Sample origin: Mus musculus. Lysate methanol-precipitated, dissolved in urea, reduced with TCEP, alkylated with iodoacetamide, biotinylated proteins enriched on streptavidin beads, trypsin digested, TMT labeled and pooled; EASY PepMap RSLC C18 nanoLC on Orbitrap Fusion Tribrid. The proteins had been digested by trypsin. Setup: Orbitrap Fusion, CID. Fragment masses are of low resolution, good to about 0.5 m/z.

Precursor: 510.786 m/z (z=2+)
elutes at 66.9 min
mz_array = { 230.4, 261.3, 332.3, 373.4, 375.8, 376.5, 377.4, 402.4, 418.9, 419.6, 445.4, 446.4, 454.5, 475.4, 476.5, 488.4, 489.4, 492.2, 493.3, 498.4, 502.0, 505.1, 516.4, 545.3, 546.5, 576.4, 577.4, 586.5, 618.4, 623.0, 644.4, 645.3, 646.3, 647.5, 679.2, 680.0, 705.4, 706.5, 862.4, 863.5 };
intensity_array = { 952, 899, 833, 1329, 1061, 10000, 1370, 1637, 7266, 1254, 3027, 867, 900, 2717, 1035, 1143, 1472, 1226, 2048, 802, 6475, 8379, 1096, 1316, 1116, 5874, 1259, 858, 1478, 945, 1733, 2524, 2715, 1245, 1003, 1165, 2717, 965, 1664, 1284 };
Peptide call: LAMEAEK[+229.1629]
Reliability: near certain
Alternatives: none
Modified residues: a TMT 6/10/11-plex tag on K7
Calculated mass: 1019.5524 Da
Share of listed intensity explained: 61%
Bond coverage: 6 of 6
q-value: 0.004
Organism: Mus musculus
Precursor neutral mass: 1019.557 Da
Fragment assignments:
376.5	y1
377.4	y1+i
418.9	y5²⁺
445.4	b4
446.4	b4+i
454.5	y6²⁺
498.4	b5-H2O
502.0	precursor-H2O²⁺
505.1	y2
516.4	b5
576.4	y3
577.4	y3+i
645.3	b6
705.4	y4
706.5	y4+i